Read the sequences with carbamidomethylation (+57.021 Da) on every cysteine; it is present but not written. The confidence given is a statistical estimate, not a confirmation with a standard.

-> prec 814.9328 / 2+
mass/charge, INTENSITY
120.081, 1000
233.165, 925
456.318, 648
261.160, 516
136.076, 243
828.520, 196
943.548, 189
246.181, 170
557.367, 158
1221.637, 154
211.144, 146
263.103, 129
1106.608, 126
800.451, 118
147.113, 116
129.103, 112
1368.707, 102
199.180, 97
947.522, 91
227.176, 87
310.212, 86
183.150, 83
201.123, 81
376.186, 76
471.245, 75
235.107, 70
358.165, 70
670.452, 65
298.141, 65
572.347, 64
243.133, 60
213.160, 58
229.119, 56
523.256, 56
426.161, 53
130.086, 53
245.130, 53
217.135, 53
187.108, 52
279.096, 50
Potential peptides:
1. FLFDYDGTLTPIVK (prob. 99%)
Modified residues: none
Chemical formula: C79H117N15O22
Calculated mass: 1627.8498 Da
Explained intensity: 84%
Bond coverage: 10 of 13
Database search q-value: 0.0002
Organism: Saccharomyces cerevisiae
Cleavage: one end was not made by the enzyme
Order not shown by the fragments: F1-L2, G7-T8, P11-I12
Matched peaks: 120.08 = Imm-F, 129.10 = y_1-H2O, 130.09 = y_1-NH3, 136.08 = Imm-Y, 147.11 = y_1, 183.15 = PI-CO internal, 211.14 = PI internal, 213.16 = IV internal, 233.17 = a_2, 235.11 = FD-CO internal, 246.18 = y_2, 261.16 = b_2, 263.10 = FD internal, 279.10 = DY internal, 310.21 = PIV internal, 376.19 = LFD internal, 456.32 = y_4, 523.26 = b_4, 557.37 = y_5, 670.45 = y_6, 828.52 = y_8, 943.55 = y_9, 1106.61 = y_10, 1221.64 = y_11, 1368.71 = y_12

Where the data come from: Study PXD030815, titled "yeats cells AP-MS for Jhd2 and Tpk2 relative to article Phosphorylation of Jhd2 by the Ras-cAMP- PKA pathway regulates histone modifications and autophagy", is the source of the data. This one is from Saccharomyces cerevisiae. Conditions of this sample: material: affinity-purified protein complexes from cell lysate; medium: YPD rich medium; time: grown to OD600 1.0; extract: anti-FLAG or IgG bead affinity purification, on-bead trypsin digest. enzyme=trypsin. For these measurements the instrument was Q Exactive HF and fragmentation was done by HCD.